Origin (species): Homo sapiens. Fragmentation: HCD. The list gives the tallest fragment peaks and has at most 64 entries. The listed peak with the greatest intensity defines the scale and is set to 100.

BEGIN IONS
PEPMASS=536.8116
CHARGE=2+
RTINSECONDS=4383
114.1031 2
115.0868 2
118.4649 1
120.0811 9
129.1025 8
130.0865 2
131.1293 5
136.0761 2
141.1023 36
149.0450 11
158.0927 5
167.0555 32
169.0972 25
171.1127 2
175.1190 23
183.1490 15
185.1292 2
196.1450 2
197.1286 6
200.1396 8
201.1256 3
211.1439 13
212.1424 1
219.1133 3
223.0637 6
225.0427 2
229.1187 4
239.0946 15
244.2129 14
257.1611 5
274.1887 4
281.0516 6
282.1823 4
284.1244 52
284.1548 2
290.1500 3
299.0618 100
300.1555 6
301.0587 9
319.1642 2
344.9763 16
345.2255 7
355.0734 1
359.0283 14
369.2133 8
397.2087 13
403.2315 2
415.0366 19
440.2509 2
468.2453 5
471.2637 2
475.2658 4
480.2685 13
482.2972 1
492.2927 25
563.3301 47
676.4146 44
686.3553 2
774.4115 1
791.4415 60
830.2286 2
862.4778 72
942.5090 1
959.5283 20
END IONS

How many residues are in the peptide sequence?
Length: 10 residues.

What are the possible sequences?
LPADLAFAVR 99%

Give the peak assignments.
Imm-F 120.0811, PA-CO internal 141.1023, y1-NH3 158.0927, PA internal 169.0972, AV internal 171.1127, y1 175.1190, a2 183.1490, LA internal 185.1292, DL-CO internal 201.1256, b2 211.1439, AF internal 219.1133, DL internal 229.1187, y2-NH3 257.1611, y2 274.1887, b3 282.1823, PAD internal 284.1244, AFA internal 290.1500, ADL internal 300.1555, y3 345.2255, a4 369.2133, b4 397.2087, LAFA internal 403.2315, PADLA internal 468.2453, y9-H2O(2+) 471.2637, y4-NH3 475.2658, y9(2+) 480.2685, y4 492.2927, y5 563.3301, y6 676.4146, y7-NH3 774.4115, y7 791.4415, y8 862.4778, y9-NH3 942.5090, y9 959.5283

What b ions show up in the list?
b2, b3 and b4.